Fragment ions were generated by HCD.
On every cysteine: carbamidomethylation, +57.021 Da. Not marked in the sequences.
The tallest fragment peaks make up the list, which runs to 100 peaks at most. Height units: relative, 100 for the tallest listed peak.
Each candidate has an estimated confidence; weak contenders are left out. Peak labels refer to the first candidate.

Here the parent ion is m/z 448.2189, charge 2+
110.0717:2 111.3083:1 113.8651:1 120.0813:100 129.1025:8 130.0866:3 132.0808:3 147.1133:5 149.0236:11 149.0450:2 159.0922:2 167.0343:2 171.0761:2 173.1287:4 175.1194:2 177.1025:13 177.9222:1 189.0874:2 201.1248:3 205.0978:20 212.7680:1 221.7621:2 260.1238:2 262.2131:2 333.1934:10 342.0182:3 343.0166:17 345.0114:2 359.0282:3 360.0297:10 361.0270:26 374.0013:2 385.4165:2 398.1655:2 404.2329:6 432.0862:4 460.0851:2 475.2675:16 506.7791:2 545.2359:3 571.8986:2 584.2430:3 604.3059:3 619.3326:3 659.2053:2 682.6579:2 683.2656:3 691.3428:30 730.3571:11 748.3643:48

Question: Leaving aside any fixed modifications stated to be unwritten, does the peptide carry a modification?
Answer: None.

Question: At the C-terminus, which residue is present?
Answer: Lysine [K].

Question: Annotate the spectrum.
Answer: 147.11 -> y1 | 333.19 -> y2 | 404.23 -> y3 | 475.27 -> y4 | 604.31 -> y5 | 691.34 -> y6 | 748.36 -> y7 | 205.10 -> b2 | 129.10 -> y1-H2O | 130.09 -> y1-NH3 | 730.36 -> y7-H2O | 545.24 -> b6-H2O | 177.10 -> a2 | 120.08 -> F immonium | 159.09 -> W immonium

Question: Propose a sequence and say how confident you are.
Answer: {"FGSEAAWK": 0.99}

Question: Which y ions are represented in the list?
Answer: y1, y2, y3, y4, y5, y6 and y7.

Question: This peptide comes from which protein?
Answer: Very long-chain specific acyl-CoA dehydrogenase, mitochondrial (ACADVL, P49748), residues 421 to 428.